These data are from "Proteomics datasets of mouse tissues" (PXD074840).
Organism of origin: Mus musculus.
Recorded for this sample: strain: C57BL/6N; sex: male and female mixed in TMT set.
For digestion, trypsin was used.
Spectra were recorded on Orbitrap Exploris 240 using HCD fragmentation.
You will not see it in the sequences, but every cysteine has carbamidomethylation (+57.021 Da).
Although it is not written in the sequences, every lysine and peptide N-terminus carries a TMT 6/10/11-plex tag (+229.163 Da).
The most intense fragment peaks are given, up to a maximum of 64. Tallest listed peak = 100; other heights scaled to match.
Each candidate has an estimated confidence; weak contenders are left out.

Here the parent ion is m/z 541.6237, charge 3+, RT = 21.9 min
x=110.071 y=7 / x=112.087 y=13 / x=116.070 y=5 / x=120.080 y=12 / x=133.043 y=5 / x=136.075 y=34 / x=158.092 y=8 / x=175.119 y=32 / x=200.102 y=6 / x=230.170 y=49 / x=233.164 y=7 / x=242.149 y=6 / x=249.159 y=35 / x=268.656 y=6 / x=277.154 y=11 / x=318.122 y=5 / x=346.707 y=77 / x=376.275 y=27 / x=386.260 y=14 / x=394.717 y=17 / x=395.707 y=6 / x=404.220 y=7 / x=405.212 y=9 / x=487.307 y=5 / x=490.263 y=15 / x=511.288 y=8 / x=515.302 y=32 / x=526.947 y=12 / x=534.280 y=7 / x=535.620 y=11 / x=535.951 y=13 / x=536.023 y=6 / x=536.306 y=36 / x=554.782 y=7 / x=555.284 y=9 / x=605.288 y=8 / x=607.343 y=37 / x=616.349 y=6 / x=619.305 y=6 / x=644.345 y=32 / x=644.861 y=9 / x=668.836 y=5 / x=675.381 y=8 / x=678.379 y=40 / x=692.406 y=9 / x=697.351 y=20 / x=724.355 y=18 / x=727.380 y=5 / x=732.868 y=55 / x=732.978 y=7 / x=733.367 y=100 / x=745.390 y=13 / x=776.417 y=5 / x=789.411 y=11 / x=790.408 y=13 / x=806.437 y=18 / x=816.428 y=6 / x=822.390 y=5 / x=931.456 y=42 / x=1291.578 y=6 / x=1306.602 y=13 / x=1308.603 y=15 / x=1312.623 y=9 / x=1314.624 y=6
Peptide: GVEETADKCR [99%]
Calculated mass: 1621.8500 Da
Bonds covered: 9 of 9
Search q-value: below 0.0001
Source protein: 17-beta-hydroxysteroid dehydrogenase 13 (Hsd17b13, Q8VCR2)
Position in protein: 72-81
Order not fixed by the main ion series: none
Fragment annotation:
112.087 → imm. R-17
133.043 → imm. C(cam)
158.092 → y1-17
175.119 → y1
230.170 → intact tag
318.122 → y2-17
346.707 → y3(2+)
386.260 → b2
395.707 → y4-17(2+)
404.220 → y4(2+)
487.307 → a3
490.263 → y6(2+)
515.302 → b3
535.620 → parent-18(3+)
535.951 → parent-17(3+)
554.782 → y7(2+)
555.284 → y7(2+) isotope
616.349 → a4
619.305 → y8(2+)
644.345 → b4
644.861 → b8(2+)
668.836 → y9(2+)
675.381 → y3-17
692.406 → y3
727.380 → b5-18
745.390 → b5
790.408 → y4-17
816.428 → b6
931.456 → b7